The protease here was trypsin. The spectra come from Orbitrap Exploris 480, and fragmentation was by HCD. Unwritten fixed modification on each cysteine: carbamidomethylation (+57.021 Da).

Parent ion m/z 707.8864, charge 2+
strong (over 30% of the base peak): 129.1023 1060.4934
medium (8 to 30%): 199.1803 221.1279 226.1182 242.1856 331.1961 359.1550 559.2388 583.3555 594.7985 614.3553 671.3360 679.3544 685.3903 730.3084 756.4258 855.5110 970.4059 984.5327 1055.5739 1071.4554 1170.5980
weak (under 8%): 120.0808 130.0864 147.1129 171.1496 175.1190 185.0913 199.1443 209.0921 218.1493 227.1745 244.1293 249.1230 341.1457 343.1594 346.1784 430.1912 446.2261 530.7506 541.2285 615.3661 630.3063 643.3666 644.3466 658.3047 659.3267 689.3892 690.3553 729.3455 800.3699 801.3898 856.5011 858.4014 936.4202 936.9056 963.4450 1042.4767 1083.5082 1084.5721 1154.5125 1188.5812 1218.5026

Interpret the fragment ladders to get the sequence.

A neutral mass of 1413.758 Da follows from the precursor at m/z 707.8864 with charge 2+.

With water plus a proton (19.018) as the starting point, the y ladder from the C-terminus reads:
y1 147.1129: +128.0951 = K
y3 331.1961: +184.0832 = a mass that would fit P + S
y4 446.2261: +115.0300 = D
y6 671.3360: +225.1099 = a mass that would fit P + Q
y7 800.3699: +129.0339 = E
y8 963.4450: +163.0751 = Y
y9 1060.4934: +97.0484 = P
y10 1188.5812: +128.0878 = K
Spacing between the final y ion and MH+: 226.18 = possibly L/I + L/I

From a start of one proton (1.007), the b ions read from the N-terminal end:
b2 227.1745: +226.1672 = possibly L/I + L/I
b 1084.5721: +857.3976 = residues not identified by this step
Last b -> MH+ - H2O (whole peptide): 312.18 = possibly R + R

Sequence with mass gaps: [226.1672 Da]KPYE[225.1099 Da]D[184.0832 Da]K.

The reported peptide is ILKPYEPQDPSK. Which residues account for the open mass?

IL accounts for the 226.1672 gap (calc. 226.168).
PQ accounts for the 225.1099 gap (calc. 225.111).
PS accounts for the 184.0832 gap (calc. 184.085).
Whole peptide: calculated 1413.750 Da, measured 1413.758.

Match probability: 99%
Fragment matches:
ion	m/z
y1 +K	147.11
y3 +PS	331.20
y4 +D	446.23
y6 +PQ	671.34
y7 +E	800.37
y8 +Y	963.45
y9 +P	1060.49
y9^2+	530.75
y10 +K	1188.58
y10^2+	594.80
b2 +IL	227.17
b9	1084.57
y1-H2O	129.10
y1-NH3	130.09
y9-H2O	1042.48
y10-H2O	1170.60
a2	199.18
PQD internal	341.15
PYEPQD internal	730.31
Another precursor seems to contribute: DKDAEVAAGPEIAK (2+, m/z 707.37): y2 218.15, b2 244.13, b3 359.16, b4 430.19, b5 559.24, b6 658.30, y7 685.39, b7 729.35, y8 756.43, y10 984.53, y11 1055.57